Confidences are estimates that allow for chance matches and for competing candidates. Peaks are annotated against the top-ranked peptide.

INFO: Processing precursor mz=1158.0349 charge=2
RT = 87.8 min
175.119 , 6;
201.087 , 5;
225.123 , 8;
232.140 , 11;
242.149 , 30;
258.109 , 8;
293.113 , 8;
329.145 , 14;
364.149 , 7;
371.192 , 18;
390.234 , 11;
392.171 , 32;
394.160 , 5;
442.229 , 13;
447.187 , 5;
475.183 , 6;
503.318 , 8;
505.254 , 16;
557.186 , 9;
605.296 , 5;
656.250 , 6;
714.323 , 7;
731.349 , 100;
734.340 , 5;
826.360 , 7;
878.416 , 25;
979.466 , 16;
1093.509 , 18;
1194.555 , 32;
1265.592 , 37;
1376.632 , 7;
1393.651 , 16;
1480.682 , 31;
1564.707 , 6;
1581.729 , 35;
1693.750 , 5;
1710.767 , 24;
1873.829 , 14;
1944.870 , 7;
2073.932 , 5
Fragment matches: y6 = 731.349; y11 = 1265.592; y14 = 1581.729; y10 = 1194.555; y3 = 392.171; y13 = 1480.682; b2 = 242.149; y7 = 878.416; y15 = 1710.767; y9 = 1093.509; b3 = 371.192; y8 = 979.466; y12 = 1393.651; y4 = 505.254; y16 = 1873.829; QEA internal = 329.145; b4 = 442.229; y2 = 232.140; QE internal = 258.109; b2-NH3 = 225.123; YE internal = 293.113; EAY internal = 364.149; y17 = 1944.870; y6-NH3 = 714.323; y12-NH3 = 1376.632; y14-NH3 = 1564.707; y1 = 175.119; b6 = 734.340; y18 = 2073.932; y15-NH3 = 1693.750; b5 = 605.296; EA internal = 201.087; YET internal = 394.160
Likeliest peptide: LQEAYETSQATNTFPEIC[+57.0215]GR
Estimated probability: 0.99
Elemental formula: C98H151N27O36S
Precursor error: +0.7 ppm
Matched intensity: 92%

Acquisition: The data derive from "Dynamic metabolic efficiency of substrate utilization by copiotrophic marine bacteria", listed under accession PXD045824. The study covers Alteromonas macleodii and Ruegeria pomeroyi DSS-3. Sample details: strain: DSS-3; material: cells; medium: acetate. Enzymatic digestion was performed using trypsin. Instrument: Orbitrap Fusion.